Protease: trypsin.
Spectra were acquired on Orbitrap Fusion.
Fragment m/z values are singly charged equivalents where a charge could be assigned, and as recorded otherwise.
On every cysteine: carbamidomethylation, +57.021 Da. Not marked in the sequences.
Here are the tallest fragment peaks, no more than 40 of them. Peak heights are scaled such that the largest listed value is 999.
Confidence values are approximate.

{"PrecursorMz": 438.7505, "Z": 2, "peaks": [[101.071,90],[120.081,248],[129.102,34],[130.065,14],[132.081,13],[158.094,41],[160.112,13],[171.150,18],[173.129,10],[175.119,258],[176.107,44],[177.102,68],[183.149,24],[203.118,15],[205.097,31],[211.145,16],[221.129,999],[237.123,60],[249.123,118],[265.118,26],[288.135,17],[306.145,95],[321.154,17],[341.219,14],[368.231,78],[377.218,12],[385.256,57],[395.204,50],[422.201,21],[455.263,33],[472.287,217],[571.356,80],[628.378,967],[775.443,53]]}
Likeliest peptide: TFGVSPLR - 99%
Molecular formula: C40H65N11O11 | Monoisotopic mass: 875.4865 Da | Precursor error: -0.1 ppm | Intensity explained: 88% | Cleavages seen: 6 of 7 | From protein: Protein KPLCE (KPLCE, Q5T750) | Taxon: Homo sapiens | Precursor neutral mass: 875.486 Da
Ion assignments: a2 = 221.129; y6 = 628.378; y1 = 175.119; imm F = 120.081; y4 = 472.287; b2 = 249.123; b3 = 306.145; y5 = 571.356; y3-NH3 = 368.231; int(FG-CO) = 177.102; y3 = 385.256; y7 = 775.443; y1-NH3 = 158.094; y4-NH3 = 455.263; int(FG) = 205.097; int(PL-CO) = 183.149; b3-H2O = 288.135; int(PL) = 211.145